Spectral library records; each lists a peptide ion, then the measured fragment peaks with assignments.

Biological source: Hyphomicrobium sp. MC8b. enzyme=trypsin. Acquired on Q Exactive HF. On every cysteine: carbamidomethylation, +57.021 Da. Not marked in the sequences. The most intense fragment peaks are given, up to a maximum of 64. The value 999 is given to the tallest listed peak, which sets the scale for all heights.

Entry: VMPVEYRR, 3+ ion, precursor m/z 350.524
84.05	14	imm(E-H2O)
84.08	20	?
86.10	104	?
102.06	14	imm(E)
104.05	199	imm(M)
110.10	246	?
112.09	134	imm(R-NH3)
113.07	12	?
115.09	49	?
116.07	24	?
129.10	20	?
130.10	12	?
136.08	34	imm(Y)
147.11	18	?
155.12	999	?
157.11	17	y1-H2O
158.09	19	y1-NH3
169.13	421	internal-PV-CO
175.12	430	y1
183.11	14	?
197.13	104	internal-PV
201.12	20	internal-VE-CO
203.10	17	?
203.12	398	a2
213.29	26	?
214.09	13	?
229.12	36	internal-VE
231.11	16	b2
239.13	13	y3-NH3²⁺
247.11	15	?
247.65	80	y3²⁺
303.15	46	?
312.17	14	y4²⁺
326.17	41	internal-PVE
338.18	60	?
361.70	130	y5²⁺
401.71	54	y6-NH3²⁺
410.23	300	y6²⁺
434.25	17	?
449.21	39	internal-EYR
467.22	54	?
477.26	68	y3-NH3
494.28	38	y3
548.28	15	internal-VEYR
563.29	44	?
566.29	56	?
581.30	16	?
606.30	149	y4-NH3
623.33	36	y4
645.33	15	?
662.36	53	?
663.35	63	?
705.37	121	y5-NH3
722.40	52	y5
Confidence: near certain

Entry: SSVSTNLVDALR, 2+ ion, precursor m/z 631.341
87.06	113	imm(N)
101.07	68	?
102.06	145	?
104.05	70	?
110.07	235	?
112.09	57	imm(R-NH3)
120.08	686	?
127.09	102	?
129.07	155	?
129.10	546	?
130.06	55	?
136.08	482	?
147.08	239	a2
147.11	44	?
155.08	169	?
157.06	131	b2-H2O
157.13	66	?
158.09	160	y1-NH3
159.11	190	internal-SV-CO
169.10	62	internal-SV-H2O
171.08	49	internal-ST-H2O
175.07	408	b2
175.12	931	y1
186.12	122	?
187.07	43	internal-DA
187.11	219	internal-SV
189.09	45	internal-ST
197.13	52	?
200.14	49	internal-NL-CO
201.12	128	?
213.00	73	?
213.02	45	?
216.10	44	internal-TN
217.14	42	?
219.15	43	?
226.12	119	?
228.13	122	internal-NL
229.12	52	?
235.14	51	?
256.10	41	?
256.13	400	b3-H2O
271.18	134	y2-NH3
274.14	49	b3
286.14	55	internal-VDA
288.20	62	y2
343.16	53	b4-H2O
359.24	829	y3
416.22	100	internal-STNL
457.24	53	y4-NH3
470.26	45	?
474.27	424	y4
489.28	58	?
573.34	591	y5
574.33	42	?
686.42	299	y6
773.38	42	?
800.46	442	y7
901.51	532	y8
952.53	204	?
953.51	113	?
970.53	54	y9-H2O
971.52	64	y9-NH3
988.54	999	y9
1087.61	66	y10
Confidence: near certain